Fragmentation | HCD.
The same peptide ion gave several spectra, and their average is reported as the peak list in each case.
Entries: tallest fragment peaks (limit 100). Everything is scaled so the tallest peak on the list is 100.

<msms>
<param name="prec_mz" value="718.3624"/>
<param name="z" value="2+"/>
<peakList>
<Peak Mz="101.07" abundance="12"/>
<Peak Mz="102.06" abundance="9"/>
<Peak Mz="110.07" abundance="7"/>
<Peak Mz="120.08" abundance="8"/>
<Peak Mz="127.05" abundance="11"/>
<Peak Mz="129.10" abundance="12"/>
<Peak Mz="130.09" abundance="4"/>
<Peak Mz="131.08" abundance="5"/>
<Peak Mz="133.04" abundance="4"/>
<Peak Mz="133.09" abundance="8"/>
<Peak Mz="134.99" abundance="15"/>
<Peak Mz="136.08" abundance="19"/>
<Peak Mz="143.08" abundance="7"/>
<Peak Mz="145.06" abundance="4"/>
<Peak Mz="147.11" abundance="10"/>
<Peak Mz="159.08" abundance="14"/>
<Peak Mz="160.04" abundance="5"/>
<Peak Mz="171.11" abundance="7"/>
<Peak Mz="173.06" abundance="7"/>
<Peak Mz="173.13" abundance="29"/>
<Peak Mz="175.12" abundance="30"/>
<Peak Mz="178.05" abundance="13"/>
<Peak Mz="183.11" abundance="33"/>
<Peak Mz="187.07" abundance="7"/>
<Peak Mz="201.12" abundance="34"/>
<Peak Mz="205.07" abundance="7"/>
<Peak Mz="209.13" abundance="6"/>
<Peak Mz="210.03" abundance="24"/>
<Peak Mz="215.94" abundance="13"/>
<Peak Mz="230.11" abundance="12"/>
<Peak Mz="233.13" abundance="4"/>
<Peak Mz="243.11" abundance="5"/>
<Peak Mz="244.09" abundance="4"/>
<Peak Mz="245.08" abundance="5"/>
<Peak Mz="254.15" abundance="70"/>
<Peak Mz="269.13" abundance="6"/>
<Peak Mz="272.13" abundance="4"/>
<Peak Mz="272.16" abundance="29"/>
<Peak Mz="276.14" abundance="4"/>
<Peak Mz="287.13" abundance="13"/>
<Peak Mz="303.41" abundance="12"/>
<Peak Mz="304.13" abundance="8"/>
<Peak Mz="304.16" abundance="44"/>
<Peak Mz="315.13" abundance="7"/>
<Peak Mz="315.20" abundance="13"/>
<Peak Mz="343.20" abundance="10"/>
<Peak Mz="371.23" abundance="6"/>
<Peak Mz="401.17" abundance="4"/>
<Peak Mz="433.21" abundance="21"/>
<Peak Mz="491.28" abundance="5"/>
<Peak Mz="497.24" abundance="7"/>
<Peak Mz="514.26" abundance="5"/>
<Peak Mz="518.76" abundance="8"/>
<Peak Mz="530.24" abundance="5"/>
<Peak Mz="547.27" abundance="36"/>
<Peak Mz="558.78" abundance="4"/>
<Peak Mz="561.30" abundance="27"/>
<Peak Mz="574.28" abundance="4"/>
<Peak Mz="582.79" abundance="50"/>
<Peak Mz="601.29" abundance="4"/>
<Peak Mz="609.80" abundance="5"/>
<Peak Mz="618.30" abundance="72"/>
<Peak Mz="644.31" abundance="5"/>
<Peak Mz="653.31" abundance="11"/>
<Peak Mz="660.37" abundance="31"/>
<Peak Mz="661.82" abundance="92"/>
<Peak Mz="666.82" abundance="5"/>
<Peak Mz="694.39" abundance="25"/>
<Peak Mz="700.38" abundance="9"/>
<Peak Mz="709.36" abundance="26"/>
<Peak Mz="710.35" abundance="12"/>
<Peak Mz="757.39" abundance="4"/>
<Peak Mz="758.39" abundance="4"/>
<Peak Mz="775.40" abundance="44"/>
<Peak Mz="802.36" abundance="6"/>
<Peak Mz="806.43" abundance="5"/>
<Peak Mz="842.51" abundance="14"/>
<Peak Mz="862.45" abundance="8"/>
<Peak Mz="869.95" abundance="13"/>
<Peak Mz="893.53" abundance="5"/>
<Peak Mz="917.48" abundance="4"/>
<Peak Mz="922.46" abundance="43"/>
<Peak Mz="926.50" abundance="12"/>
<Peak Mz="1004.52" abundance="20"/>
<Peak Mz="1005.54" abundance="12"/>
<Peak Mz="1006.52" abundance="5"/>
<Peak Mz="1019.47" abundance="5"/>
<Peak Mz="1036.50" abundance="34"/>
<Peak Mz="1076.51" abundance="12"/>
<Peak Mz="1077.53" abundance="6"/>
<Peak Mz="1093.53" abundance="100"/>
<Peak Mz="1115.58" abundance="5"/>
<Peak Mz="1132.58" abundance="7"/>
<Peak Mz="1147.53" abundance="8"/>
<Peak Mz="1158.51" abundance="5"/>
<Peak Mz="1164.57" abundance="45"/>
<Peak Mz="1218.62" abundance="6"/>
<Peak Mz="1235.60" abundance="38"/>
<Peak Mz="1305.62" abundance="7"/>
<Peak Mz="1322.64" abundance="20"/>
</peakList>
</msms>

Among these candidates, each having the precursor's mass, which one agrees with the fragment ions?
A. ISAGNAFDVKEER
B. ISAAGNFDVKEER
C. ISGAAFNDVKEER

B = ISAAGNFDVKEER. Matched b and y ions: 18 for A, 22 for B and 15 for C.

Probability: 0.99
Peaks accounted for:
175.12	y1
304.16	y2
433.21	y3
561.30	y4
660.37	y5
775.40	y6
922.46	y7
1036.50	y8
518.76	y8(2+)
1093.53	y9
547.27	y9(2+)
1164.57	y10
582.79	y10(2+)
1235.60	y11
618.30	y11(2+)
1322.64	y12
661.82	y12(2+)
201.12	b2
272.16	b3
343.20	b4
514.26	b6
1132.58	b11
287.13	y2-17
757.39	y6-18
1019.47	y8-17
1076.51	y9-17
1147.53	y10-17
574.28	y10-17(2+)
1305.62	y12-17
653.31	y12-17(2+)
183.11	b2-18
254.15	b3-18
497.24	b6-17
644.31	b7-17
173.13	a2
315.20	a4
709.36	precursor-18(2+)
131.08	int. SA-28
143.08	int. AA
159.08	int. SA
230.11	int. SAA
243.11	int. AGN
102.06	immonium E
120.08	immonium F
1077.53	y9-17 isotope